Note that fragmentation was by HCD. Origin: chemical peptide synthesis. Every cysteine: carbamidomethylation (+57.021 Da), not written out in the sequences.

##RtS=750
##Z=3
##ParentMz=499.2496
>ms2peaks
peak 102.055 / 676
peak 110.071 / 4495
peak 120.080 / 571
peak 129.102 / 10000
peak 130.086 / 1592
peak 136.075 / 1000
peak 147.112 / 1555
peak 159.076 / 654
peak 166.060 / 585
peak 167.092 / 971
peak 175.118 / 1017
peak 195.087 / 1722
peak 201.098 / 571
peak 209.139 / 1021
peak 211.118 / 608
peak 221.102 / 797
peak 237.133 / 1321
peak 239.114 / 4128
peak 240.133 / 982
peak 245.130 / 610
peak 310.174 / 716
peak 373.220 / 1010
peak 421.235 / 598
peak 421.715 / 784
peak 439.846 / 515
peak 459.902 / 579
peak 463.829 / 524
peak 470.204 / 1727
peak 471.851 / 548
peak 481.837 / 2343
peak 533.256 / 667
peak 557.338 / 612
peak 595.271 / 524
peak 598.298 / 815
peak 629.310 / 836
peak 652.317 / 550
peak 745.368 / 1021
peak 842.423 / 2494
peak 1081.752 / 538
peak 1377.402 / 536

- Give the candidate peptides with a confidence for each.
  #1 THTGEKPFKCYK (99%)

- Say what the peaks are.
  102.055 E immonium | 110.071 H immonium | 120.080 F immonium | 129.102 y1-H2O | 130.086 y1-NH3 | 136.075 Y immonium | 147.112 y1 | 159.076 internal TG | 211.118 a2 | 221.102 b2-H2O | 239.114 b2 | 310.174 y2 | 373.220 internal KPF | 421.715 y6^2 | 470.204 y3 | 598.298 y4 | 629.310 y10^2 | 745.368 y5 | 842.423 y6

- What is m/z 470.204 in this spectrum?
  The signal at m/z 470.204 corresponds to y3, namely the last 3 residues (CYK), charge 1+.

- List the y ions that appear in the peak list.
  y1, y2, y3, y4, y5, y6 and y10.

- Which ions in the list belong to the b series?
  b2.